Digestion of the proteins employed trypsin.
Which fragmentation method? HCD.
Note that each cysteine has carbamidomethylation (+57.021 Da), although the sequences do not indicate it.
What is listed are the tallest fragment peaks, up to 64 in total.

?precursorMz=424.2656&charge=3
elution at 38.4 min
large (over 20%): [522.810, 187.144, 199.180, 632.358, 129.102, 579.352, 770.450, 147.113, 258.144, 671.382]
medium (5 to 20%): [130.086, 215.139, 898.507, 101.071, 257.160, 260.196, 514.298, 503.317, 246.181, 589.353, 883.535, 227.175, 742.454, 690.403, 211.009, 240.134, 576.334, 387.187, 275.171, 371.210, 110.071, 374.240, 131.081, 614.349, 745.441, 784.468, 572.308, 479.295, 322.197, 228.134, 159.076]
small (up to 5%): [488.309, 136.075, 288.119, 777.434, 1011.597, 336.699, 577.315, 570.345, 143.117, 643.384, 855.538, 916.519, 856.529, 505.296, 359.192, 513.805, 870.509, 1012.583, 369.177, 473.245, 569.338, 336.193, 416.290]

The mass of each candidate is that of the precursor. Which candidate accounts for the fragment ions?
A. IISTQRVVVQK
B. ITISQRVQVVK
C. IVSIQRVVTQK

Option A. Ion matches (b and y): 8 for A, 5 for B and 3 for C.

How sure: high, 99%
Fragment matches: immonium Q 101.071; y1-H2O 129.102; y1-NH3 130.086; y1 147.113; a2 199.180; b2 227.175; y2-H2O 257.160; y2-NH3 258.144; y2 275.171; y3 374.240; STQR internal 473.245; y8^2+ 479.295; y9-H2O^2+ 513.805; y9-NH3^2+ 514.298; y9^2+ 522.810; y10-H2O^2+ 570.345; y10^2+ 579.352; y7 856.529
Looks chimeric with: ASTTLDIK, 2+, precursor 424.74. Ions: b2 159.076; y2 260.196; y4 488.309; y5 589.353; y6 690.403; y7 777.434